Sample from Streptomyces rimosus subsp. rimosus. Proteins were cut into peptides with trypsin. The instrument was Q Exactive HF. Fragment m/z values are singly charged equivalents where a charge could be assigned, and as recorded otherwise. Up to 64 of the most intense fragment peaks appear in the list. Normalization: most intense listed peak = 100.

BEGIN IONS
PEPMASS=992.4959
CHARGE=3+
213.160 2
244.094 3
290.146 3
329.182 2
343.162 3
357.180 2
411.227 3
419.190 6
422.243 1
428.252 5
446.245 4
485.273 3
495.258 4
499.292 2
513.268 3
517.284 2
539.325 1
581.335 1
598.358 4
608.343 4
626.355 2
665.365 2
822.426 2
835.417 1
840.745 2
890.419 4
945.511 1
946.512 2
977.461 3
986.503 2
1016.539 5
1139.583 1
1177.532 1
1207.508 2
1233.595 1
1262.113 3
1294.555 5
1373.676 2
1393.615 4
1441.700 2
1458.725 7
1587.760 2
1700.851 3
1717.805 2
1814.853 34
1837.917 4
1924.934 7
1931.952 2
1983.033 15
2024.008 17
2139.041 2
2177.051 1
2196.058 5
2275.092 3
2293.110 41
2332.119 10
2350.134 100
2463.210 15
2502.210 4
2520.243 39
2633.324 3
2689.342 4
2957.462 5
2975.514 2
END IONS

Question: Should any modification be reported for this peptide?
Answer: No, there is none to report.

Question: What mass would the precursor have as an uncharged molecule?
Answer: 2974.466 Da = 3 × (m/z − 1.00728).

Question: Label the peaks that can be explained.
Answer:
y2+	290.146
y3+	419.190
y8+	977.461
y12+	1458.725
y13+	1587.760
y14+	1700.851
y15+	1837.917
y16+	1924.934
y17+	2024.008
y18+	2139.041
y19+	2196.058
y20+	2293.110
y21+	2350.134
y22+	2463.210
y23+	2520.243
y24+	2633.324
b4+	343.162
b6+	513.268
b7+	626.355
y12-NH3+	1441.700
y20-H2O+	2275.092
y21-H2O+	2332.119
y23-H2O+	2502.210
b6-H2O+	495.258
b7-H2O+	608.343
b8-H2O+	665.365
a6+	485.273
a7+	598.358
p-H2O+++	986.503
internal DQ	244.094
internal GEGL	357.180

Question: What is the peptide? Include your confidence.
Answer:
  VGEGLGIGPGDVSHLEPLRDQTLTDEDR 99%

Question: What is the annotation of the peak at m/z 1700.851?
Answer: The peak at m/z 1700.851 comes from y14+, that is, the last 14 residues (LEPLRDQTLTDEDR), charge 1+.

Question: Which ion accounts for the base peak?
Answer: m/z 2350.134 represents y21+, namely the last 21 residues (GPGDVSHLEPLRDQTLTDEDR), charge 1+.

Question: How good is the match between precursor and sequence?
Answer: The calculated m/z comes out at 992.4950, for an error of +0.9 ppm.

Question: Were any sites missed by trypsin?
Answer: It contains 1, located after R19.